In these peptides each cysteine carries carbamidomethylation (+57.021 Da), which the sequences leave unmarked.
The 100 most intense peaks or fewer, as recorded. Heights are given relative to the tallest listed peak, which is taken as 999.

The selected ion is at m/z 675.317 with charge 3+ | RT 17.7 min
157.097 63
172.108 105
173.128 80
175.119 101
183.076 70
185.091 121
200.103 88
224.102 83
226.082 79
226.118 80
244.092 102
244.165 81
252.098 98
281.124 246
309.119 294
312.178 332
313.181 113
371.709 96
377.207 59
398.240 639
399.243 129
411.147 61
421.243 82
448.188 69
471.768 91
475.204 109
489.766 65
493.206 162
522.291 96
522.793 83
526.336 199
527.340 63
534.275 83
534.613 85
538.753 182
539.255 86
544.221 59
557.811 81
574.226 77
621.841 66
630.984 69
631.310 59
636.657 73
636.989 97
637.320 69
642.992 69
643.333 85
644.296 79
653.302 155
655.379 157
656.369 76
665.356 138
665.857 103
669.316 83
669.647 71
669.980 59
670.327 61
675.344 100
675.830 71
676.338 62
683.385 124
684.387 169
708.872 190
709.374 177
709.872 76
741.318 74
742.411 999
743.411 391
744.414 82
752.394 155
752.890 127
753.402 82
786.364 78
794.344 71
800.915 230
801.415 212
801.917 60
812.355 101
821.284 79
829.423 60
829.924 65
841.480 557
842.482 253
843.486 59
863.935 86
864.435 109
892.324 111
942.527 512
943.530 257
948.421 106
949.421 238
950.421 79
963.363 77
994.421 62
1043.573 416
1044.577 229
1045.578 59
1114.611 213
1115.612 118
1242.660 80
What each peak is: 244.165 = y2, 398.240 = y4, 526.336 = y5, 655.379 = y6, 742.411 = y7, 371.709 = y7^2+, 841.480 = y8, 421.243 = y8^2+, 942.527 = y9, 471.768 = y9^2+, 1043.573 = y10, 522.291 = y10^2+, 1114.611 = y11, 557.811 = y11^2+, 1242.660 = y13, 621.841 = y13^2+, 665.356 = y14^2+, 708.872 = y15^2+, 752.394 = y16^2+, 800.915 = y17^2+, 829.423 = y18^2+, 200.103 = b2, 863.935 = y19-H3PO4^2+, 183.076 = b2-NH3, 741.318 = b9-H3PO4, 821.284 = b9-H2O, 812.355 = b10-H3PO4, 892.324 = b10-H2O, 963.363 = b11-H2O, 172.108 = a2, 669.316 = parent-H2O^3+, 157.097 = internal-PS-CO, 185.091 = internal-PS, 399.243 = y4 isotope, 522.793 = y10^2+ isotope, 527.340 = y5 isotope, 665.857 = y14^2+ isotope, 669.647 = parent-H2O^3+ isotope, 669.980 = parent-H2O^3+ 2nd isotope, 709.374 = y15^2+ isotope, 709.872 = y15^2+ 2nd isotope, 743.411 = y7 isotope, 744.414 = y7 2nd isotope, 752.890 = y16^2+ isotope, 801.415 = y17^2+ isotope, 801.917 = y17^2+ 2nd isotope, 829.924 = y18^2+ isotope, 842.482 = y8 isotope, 843.486 = y8 2nd isotope, 864.435 = y19-H3PO4^2+ isotope, 943.530 = y9 isotope, 1044.577 = y10 isotope, 1045.578 = y10 2nd isotope, 1115.612 = y11 isotope
Proposed sequence: QAS[+79.9663]GPSSSGAATTVSEKPGPK (prob. 99%)
Mods: phosphorylation on S3
Chemical formula: C80H135N24O35P
Monoisotopic mass: 2022.9259 Da
Cleavages seen: 16 of 20

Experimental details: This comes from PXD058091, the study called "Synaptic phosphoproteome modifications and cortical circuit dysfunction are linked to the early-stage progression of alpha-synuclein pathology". Species: Mus musculus. Protein digestion was performed with trypsin. Which instrument and fragmentation? Orbitrap Fusion Lumos and HCD.